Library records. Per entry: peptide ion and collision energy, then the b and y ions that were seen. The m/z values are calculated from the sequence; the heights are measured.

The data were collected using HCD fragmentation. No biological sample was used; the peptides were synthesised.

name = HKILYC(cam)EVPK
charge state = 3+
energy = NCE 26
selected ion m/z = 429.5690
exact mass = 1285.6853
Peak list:
147.113   21% [y1]
244.166   100% [y2]
246.668   11% [b4 2+]
266.161   8% [b2]
316.657   16% [y5 2+]
328.200   20% [b5 2+]
343.234   17% [y3]
379.245   12% [b3]
398.189   11% [y6 2+]
408.215   15% [b6 2+]
472.277   28% [y4]
472.737   45% [b7 2+]
492.329   13% [b4]
522.271   42% [b8 2+]
570.797   3% [b9 2+]
575.320   8% [y9 2+]
632.307   70% [y5]
655.393   11% [b5]
795.371   23% [y6]
815.423   2% [b6]
944.466   18% [b7]
1043.534   11% [b8]
END

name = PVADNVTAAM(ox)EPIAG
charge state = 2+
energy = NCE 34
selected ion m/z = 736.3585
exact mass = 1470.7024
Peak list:
147.076   21% [y2]
197.128   37% [b2]
260.160   12% [y3]
268.166   35% [b3]
357.213   96% [y4]
383.193   71% [b4]
486.256   9% [y5]
497.235   43% [b5]
596.304   100% [b6]
697.352   40% [b7]
768.389   58% [b8]
839.426   81% [b9]
986.461   23% [b10]
1115.504   78% [b11]
END

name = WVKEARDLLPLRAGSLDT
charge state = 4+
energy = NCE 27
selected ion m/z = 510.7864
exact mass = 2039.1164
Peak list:
120.066   61% [y1]
235.092   10% [y2]
286.155   6% [b2]
443.233   4% [b7 2+]
493.293   3% [b12 3+]
499.775   3% [b8 2+]
535.979   3% [b14 3+]
543.293   4% [b4]
556.317   11% [b9 2+]
564.990   25% [b15 3+]
602.684   44% [b16 3+]
641.027   100% [b17 3+]
846.981   12% [b15 2+]
1111.626   3% [b9]
END

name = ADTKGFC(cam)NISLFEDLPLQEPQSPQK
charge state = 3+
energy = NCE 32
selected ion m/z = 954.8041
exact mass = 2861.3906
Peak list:
147.113   2% [y1]
187.071   1% [b2]
342.687   2% [y6 2+]
372.224   26% [y3]
447.692   1% [b8 2+]
459.256   17% [y4]
473.235   1% [b5]
504.234   1% [b9 2+]
547.750   6% [b10 2+]
576.306   34% [y10 2+]
587.315   2% [y5]
604.292   4% [b11 2+]
620.304   8% [b6]
632.848   2% [y11 2+]
677.827   1% [b12 2+]
684.367   80% [y6]
799.861   2% [b14 2+]
813.410   22% [y7]
894.377   8% [b8]
941.469   24% [y8]
1007.461   15% [b9]
1054.553   13% [y9]
1094.494   10% [b10]
1151.605   100% [y10]
1207.578   17% [b11]
1264.690   6% [y11]
1354.646   2% [b12]
1379.717   6% [y12]
1508.759   4% [y13]
1598.716   9% [b14]
1711.800   5% [b15]
END

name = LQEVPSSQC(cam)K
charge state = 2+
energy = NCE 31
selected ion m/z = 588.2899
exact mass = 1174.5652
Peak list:
147.113   8% [y1]
242.150   46% [b2]
307.143   4% [y2]
353.663   6% [y6 2+]
371.193   46% [b3]
470.261   7% [b4]
522.234   2% [y4]
609.266   3% [y5]
706.319   100% [y6]
805.387   18% [y7]
934.430   39% [y8]
END

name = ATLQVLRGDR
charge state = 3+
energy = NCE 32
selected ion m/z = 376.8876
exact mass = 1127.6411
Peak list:
173.092   13% [b2]
175.119   39% [y1]
252.138   3% [y4 2+]
290.146   1% [y2]
308.680   6% [y5 2+]
347.167   10% [y3]
358.214   21% [y6 2+]
414.235   10% [b4]
420.259   1% [b8 2+]
422.243   62% [y7 2+]
478.785   100% [y8 2+]
503.268   1% [y4]
513.303   1% [b5]
529.309   37% [y9 2+]
616.353   1% [y5]
715.421   1% [y6]
843.480   1% [y7]
END

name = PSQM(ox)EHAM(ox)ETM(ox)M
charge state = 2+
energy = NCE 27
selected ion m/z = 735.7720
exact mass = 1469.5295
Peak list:
150.058   8% [y1]
185.092   20% [b2]
297.094   100% [y2]
398.141   45% [y3]
460.186   13% [b4]
472.684   29% [b8 2+]
537.205   51% [b9 2+]
587.729   75% [b10 2+]
589.229   38% [b5]
661.247   89% [b11 2+]
745.257   17% [y6]
797.325   46% [b7]
882.315   21% [y7]
944.360   38% [b8]
1073.403   42% [b9]
1174.450   43% [b10]
END

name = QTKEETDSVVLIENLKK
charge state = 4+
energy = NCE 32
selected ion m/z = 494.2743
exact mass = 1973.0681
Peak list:
147.113   24% [y1]
230.114   2% [b2]
251.671   2% [y4 2+]
275.208   20% [y2]
316.192   2% [y5 2+]
319.543   2% [y8 3+]
372.734   23% [y6 2+]
388.292   9% [y3]
416.688   4% [b7 2+]
429.276   33% [y7 2+]
460.204   13% [b8 2+]
478.811   32% [y8 2+]
502.335   28% [y4]
509.738   11% [b9 2+]
528.345   4% [y9 2+]
559.272   3% [b10 2+]
571.861   4% [y10 2+]
629.374   6% [y11 2+]
631.377   85% [y5]
717.341   5% [b6]
744.461   100% [y6]
832.368   3% [b7]
857.545   59% [y7]
919.400   8% [b8]
956.614   21% [y8]
1018.469   10% [b9]
1117.537   3% [b10]
END

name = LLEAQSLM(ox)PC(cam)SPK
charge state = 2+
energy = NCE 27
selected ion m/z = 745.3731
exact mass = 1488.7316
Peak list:
147.113   2% [y1]
227.175   59% [b2]
244.166   21% [y2]
331.198   14% [y3]
356.218   31% [b3]
427.255   14% [b4]
468.220   1% [y8 2+]
491.228   2% [y4]
532.249   5% [y9 2+]
555.314   9% [b5]
567.768   4% [y10 2+]
588.281   100% [y5]
632.289   6% [y11 2+]
642.346   7% [b6]
688.831   4% [y12 2+]
735.316   35% [y6]
755.430   4% [b7]
848.400   23% [y7]
902.465   9% [b8]
935.432   61% [y8]
1063.491   32% [y9]
1134.528   36% [y10]
1159.549   1% [b10]
1246.581   7% [b11]
1263.571   30% [y11]
1376.655   1% [y12]
END

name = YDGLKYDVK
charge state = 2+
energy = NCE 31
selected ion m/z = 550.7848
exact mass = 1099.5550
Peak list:
147.113   69% [y1]
246.181   100% [y2]
279.098   36% [b2]
326.687   2% [y5 2+]
336.119   36% [b3]
361.208   11% [y3]
411.740   55% [y7 2+]
428.198   1% [b7 2+]
449.203   8% [b4]
469.253   39% [y8 2+]
524.271   31% [y4]
577.298   35% [b5]
652.366   39% [y5]
740.361   8% [b6]
765.451   7% [y6]
822.472   54% [y7]
855.388   76% [b7]
937.499   46% [y8]
954.457   20% [b8]
END